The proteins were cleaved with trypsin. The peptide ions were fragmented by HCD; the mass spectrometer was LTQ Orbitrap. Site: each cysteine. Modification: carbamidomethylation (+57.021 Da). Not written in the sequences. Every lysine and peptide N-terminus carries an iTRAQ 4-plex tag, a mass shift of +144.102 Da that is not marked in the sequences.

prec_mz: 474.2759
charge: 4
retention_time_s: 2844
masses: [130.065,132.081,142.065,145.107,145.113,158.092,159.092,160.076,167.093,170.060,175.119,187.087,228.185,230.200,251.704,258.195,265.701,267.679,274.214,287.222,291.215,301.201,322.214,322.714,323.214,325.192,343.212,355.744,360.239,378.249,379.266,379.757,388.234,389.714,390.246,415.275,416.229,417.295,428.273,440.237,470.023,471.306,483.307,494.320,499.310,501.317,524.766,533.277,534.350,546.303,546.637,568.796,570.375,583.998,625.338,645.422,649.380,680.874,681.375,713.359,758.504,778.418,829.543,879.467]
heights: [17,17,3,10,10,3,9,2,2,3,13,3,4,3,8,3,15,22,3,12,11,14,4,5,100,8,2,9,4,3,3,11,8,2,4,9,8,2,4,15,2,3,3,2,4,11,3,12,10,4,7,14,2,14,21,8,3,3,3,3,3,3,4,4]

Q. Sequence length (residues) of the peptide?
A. 12 residues in total.

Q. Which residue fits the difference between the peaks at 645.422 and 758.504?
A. The gap amounts to 113.082; the matching residue is leucine or isoleucine (L/I) at residue mass 113.084.

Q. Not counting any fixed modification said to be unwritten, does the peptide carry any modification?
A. Modifications to report: none.

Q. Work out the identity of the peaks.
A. y1+ = 175.119; y3+ = 534.350; y3++ = 267.679; y4+ = 649.380; y4++ = 325.192; y5+ = 778.418; y5++ = 389.714; y6+ = 879.467; y6++ = 440.237; y7++ = 533.277; y8++ = 568.796; y9++ = 625.338; y11+++ = 546.303; b1+ = 258.195; b2++ = 265.701; b3+ = 645.422; b3++ = 323.214; b4+ = 758.504; b4++ = 379.757; b5+ = 829.543; b5++ = 415.275; b9++ = 680.874; y1-NH3+ = 158.092; y7-NH3++ = 524.766; b6-H2O++ = 499.310; a1+ = 230.200; p-NH3++++ = 470.023; SK internal = 360.239; KD internal = 388.234; KDI internal = 501.317; imm. W = 159.092; y11+++ 13C = 546.637; b9++ 13C = 681.375

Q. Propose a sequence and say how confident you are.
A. IKDIAWTEDSKR
Est. probability: 99%
Competing matches: none

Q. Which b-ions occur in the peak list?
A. b1, b2, b3, b4, b5 and b9.

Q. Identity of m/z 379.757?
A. m/z 379.757 corresponds to b4++, i.e. the first 4 residues (IKDI), charge 2+.

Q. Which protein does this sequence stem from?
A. WD repeat-containing protein 1 (WDR1, O75083), residues 105 to 116.

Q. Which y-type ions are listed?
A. y1, y3, y4, y5, y6, y7, y8, y9 and y11.